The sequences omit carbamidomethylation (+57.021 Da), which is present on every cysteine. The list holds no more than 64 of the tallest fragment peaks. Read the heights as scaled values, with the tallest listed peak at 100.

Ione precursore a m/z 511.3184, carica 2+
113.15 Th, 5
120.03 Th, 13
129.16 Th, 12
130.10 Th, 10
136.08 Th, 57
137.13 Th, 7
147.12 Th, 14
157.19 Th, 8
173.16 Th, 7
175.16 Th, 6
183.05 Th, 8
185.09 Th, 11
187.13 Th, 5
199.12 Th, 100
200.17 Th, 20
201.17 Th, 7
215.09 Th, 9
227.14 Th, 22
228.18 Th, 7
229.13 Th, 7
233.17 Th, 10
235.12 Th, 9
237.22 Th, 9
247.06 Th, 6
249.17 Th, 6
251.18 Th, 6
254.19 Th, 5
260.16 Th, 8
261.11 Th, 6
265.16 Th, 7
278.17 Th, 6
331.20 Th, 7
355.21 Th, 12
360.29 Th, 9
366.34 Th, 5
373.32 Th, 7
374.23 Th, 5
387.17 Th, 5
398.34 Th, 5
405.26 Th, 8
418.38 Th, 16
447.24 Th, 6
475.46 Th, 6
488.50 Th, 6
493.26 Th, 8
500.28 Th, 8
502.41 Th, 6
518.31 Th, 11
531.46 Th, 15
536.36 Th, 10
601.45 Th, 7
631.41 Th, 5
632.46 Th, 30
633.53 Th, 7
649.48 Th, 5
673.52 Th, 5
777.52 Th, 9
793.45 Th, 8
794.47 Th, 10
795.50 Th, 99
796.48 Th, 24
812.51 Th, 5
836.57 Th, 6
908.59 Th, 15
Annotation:
147.12  y1 +K
260.16  y2 +I
331.20  y3 +A
418.38  y4 +S
531.46  y5 +L
632.46  y6 +T
795.50  y7 +Y
398.34  y7++
908.59  y8 +I
227.14  b2 +LI
129.16  y1-H2O
777.52  y7-H2O
673.52  b6-H2O
199.12  a2
502.41  p-H2O++
136.08  imm. Y
633.53  y6 13C
796.48  y7 13C
Best match: LIYTLSAIK
Confidence: almost certain, 99%
Mods: none
Matched intensity: 56%
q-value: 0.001

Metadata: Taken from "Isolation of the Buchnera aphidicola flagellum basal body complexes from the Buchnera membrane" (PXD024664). The specimen is from Buchnera aphidicola str. APS (Acyrthosiphon pisum). Tests a procedure to isolate flagellum basal body complexes from the membrane of the aphid endosymbiont Buchnera aphidicola. Samples were taken at five successive purification steps (lysate, pH 10, first spin, third spin, final pellet) and analysed by proteomics to follow the enrichment of flagellum-related proteins. Conditions of this sample: strain: APS (symbiont of Acyrthosiphon pisum); material: Buchnera cells isolated from pea aphids; host: Acyrthosiphon pisum line LSR1, 4th instar. Proteolysis was carried out with trypsin. MS used: Orbitrap Fusion. Fragment tolerance: 0.5 m/z.